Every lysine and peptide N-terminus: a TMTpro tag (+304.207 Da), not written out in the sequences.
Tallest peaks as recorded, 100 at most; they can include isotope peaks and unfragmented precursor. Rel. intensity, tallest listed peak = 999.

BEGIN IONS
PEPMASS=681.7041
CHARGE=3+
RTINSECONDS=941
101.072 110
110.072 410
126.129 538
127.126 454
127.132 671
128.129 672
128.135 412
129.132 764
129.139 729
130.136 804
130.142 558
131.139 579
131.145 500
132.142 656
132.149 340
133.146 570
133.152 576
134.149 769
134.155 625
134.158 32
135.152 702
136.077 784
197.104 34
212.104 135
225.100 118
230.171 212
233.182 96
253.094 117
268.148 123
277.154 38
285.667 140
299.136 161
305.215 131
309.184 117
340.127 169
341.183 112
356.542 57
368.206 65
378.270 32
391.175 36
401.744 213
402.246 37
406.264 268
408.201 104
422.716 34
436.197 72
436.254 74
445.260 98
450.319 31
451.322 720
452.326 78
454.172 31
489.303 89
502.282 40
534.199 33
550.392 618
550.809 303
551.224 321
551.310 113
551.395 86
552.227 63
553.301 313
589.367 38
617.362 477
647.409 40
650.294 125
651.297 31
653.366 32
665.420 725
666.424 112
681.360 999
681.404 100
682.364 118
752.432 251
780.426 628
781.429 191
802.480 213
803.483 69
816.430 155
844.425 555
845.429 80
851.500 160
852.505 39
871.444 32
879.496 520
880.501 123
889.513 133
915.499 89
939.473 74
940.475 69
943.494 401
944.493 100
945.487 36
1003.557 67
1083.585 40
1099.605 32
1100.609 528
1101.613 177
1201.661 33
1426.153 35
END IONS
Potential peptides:
  TM[+15.9949]QYVPNSHDVK: 0.99
Chemical formula: C77[13C]14H145N19[15N]4O27S
Monoisotopic mass: 2042.0752 Da
Precursor error: +7.5 ppm
Marked peaks: 130.136 is reporter ion, 136.077 is Imm-Y, 134.149 is reporter ion, 129.132 is reporter ion, 129.139 is reporter ion, 665.420 is y3, 451.322 is y1, 135.152 is reporter ion, 128.129 is reporter ion, 127.132 is reporter ion, 132.142 is reporter ion, 780.426 is b4-CH4SO, 134.155 is reporter ion, 550.392 is y2, 131.139 is reporter ion, 133.152 is reporter ion, 133.146 is reporter ion, 130.142 is reporter ion, 844.425 is b4, 126.129 is reporter ion, 1100.609 is y7, 879.496 is b5-CH4SO, 131.145 is reporter ion, 617.362 is b3-CH4SO, 127.126 is reporter ion, 128.135 is reporter ion, 110.072 is Imm-H, 943.494 is b5, 132.149 is reporter ion, 551.224 is internal PNSHD, 553.301 is b2, 550.809 is y7++, 406.264 is b1, 401.744 is y4++, 802.480 is y4, 781.429 is b4-CH4SO M+1, 1101.613 is y7 M+1, 340.127 is internal SHD, 299.136 is internal PNS, 816.430 is a4, 212.104 is internal PN, 889.513 is y5, 305.215 is tag ion, 650.294 is internal PNSHDV, 880.501 is b5-CH4SO M+1, 225.100 is internal SH, 253.094 is internal HD, 551.310 is y7++ M+1, 666.424 is y3 M+1, 101.072 is Imm-Q, 944.493 is b5 M+1, 445.260 is y5++, 489.303 is b2-CH4SO, 915.499 is a5, 845.429 is b4 M+1, 452.326 is y1 M+1, 436.254 is y5-H2O++, 436.197 is internal PNSH, 803.483 is y4 M+1, 1003.557 is y6, 552.227 is internal PNSHD M+1, 647.409 is y3-H2O, 502.282 is y6++, 1083.585 is y7-NH3, 402.246 is y4++ M+1, 197.104 is internal SH-CO, 134.158 is reporter ion, 378.270 is a1, 653.366 is a3, 651.297 is internal PNSHDV M+1, 454.172 is internal NSHD

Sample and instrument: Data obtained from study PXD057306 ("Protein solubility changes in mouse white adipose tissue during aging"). Source species: Mus musculus. Tissue fractions run on short SDS gels, in-gel trypsin digestion, 18-plex TMT labeling, pooling, basic pH reverse phase fractionation; nano C18 90 min gradient, Q Exactive HF data-dependent HCD MS/MS. Proteolytic enzyme: trypsin. Setup: Q Exactive HF, HCD.